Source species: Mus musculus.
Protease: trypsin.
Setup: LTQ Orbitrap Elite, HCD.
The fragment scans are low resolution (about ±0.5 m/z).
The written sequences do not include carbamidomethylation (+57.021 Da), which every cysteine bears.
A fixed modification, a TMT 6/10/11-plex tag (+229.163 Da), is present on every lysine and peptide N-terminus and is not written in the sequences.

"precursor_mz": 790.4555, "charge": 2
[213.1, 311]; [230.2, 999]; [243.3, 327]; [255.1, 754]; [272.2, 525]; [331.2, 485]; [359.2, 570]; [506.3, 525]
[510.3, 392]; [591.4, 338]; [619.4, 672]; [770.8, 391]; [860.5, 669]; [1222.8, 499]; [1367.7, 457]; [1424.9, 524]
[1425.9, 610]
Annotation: 272.2 y2; 359.2 b1; 506.3 b2; 619.4 b3; 860.5 b5; 255.1 y2-NH3; 331.2 a1; 591.4 a3
Best hit: EFLIQIFSTPR
Est. probability: 99%
PTMs: only the fixed ones | Formula: C72[13C]4H119N16[15N]O19 | Calculated monoisotopic mass: 1578.8973 Da | Precursor error: -0.5 ppm | Matched intensity: 50% | Cleavages seen: 5 of 10 | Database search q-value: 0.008 | Taxon: Mus musculus